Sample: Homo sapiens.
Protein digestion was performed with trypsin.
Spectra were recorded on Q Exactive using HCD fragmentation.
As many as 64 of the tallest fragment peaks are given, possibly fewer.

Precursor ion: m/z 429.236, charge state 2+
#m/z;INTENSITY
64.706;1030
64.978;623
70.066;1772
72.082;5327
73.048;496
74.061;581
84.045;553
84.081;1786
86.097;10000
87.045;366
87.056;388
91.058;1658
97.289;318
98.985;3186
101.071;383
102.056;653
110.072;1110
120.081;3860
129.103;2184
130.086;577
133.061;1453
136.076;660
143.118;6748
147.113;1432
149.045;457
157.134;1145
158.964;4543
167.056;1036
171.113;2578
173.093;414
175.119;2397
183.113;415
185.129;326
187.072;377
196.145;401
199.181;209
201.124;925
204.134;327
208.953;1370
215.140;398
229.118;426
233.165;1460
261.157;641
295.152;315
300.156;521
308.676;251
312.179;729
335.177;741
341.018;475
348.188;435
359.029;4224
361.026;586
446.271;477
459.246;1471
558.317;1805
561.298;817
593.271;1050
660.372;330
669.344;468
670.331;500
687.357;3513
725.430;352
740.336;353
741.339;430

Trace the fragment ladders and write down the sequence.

Precursor m/z 429.236, charge 2+, neutral mass 856.457 Da.

y ions read from the C-terminal end; the starting point is water plus a proton (19.018):
y1 175.119: +156.101 = R
y2 312.179: +137.060 = H
y3 459.246: +147.067 = F
y4 558.317: +99.071 = V
y5 687.357: +129.040 = E
Step from the last y ion to MH+: 170.11 = possibly A + V, or G + L/I (order not shown)

b series, N-terminal end first, starting from the mass of a proton (1.007):
b2 171.113: +170.106 = possibly A + V, or G + L/I (order not shown)
b3 300.156: +129.043 = E

Reading, N- to C-terminus: <170.106>EVFHR (unresolved stretches are given as masses).

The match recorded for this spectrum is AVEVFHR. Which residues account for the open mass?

170.106 = AV (calculated 170.106)
The peptide's calculated mass is 856.456 Da.

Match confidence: 99%
Ions assigned: 175.12 is y1, 312.18 is y2, 459.25 is y3, 558.32 is y4, 687.36 is y5, 171.11 is b2, 300.16 is b3, 295.15 is y2-NH3, 669.34 is y5-H2O, 670.33 is y5-NH3, 335.18 is y5-H2O++, 143.12 is a2, 72.08 is imm V, 84.05 is imm E-H2O, 102.06 is imm E, 110.07 is imm H, 120.08 is imm F